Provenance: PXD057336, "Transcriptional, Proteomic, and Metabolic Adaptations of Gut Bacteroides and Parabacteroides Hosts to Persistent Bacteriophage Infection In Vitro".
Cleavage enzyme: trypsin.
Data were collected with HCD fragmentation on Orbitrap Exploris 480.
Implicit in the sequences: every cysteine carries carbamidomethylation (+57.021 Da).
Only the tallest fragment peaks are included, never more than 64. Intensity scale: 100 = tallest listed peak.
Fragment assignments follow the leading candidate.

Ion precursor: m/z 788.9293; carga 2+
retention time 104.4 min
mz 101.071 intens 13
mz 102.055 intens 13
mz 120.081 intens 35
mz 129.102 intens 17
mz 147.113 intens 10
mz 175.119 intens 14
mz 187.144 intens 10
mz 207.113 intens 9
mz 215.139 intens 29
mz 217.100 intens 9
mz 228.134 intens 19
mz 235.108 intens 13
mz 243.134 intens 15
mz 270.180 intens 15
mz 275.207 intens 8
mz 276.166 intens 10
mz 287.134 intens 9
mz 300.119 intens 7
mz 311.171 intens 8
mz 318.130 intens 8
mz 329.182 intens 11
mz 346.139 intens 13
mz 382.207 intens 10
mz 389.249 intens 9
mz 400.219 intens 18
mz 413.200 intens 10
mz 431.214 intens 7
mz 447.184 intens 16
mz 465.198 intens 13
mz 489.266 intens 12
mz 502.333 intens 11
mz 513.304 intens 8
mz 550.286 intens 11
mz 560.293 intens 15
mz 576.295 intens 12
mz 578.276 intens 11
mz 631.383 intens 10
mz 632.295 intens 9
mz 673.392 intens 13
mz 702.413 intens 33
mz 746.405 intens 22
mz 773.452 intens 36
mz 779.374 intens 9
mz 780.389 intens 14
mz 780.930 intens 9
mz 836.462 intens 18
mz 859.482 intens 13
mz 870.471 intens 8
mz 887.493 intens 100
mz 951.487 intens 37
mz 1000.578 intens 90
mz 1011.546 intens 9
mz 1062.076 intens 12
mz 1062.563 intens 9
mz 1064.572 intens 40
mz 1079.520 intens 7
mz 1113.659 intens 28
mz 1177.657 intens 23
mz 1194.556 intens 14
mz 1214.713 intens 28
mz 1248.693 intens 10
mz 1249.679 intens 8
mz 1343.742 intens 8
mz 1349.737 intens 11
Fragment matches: 175.12 y_1 | 228.13 b_2 | 287.13 int NTA | 311.17 b_3-H2O | 329.18 b_3 | 382.21 b_4-H2O | 400.22 b_4 | 513.30 b_5 | 673.39 y_6 | 836.46 y_7 | 951.49 y_8 | 1064.57 y_9 | 1177.66 y_10 | 1248.69 y_11 | 1349.74 y_12
Match: INTALLDYISANIR
Assignment confidence: good, 90%
Elemental formula: C70H117N19O22; Mass error: -11.4 ppm; Protein match: Methionine aminopeptidase (map, A0AB37MCM7); Residues: 54-67; Taxon: Bacteroides intestinalis; Neutral mass: 1575.844 Da; Residues the ladder does not order: I1-N2, I9-I13
Likely also present: FSETLLNAAELITR (2+), giving 235.11 b_2 | 276.17 y_2 | 389.25 y_3 | 465.20 b_4 | 502.33 y_4 | 702.41 y_6 | 773.45 y_7 | 887.49 y_8 | 1000.58 y_9 | 1113.66 y_10 | 1214.71 y_11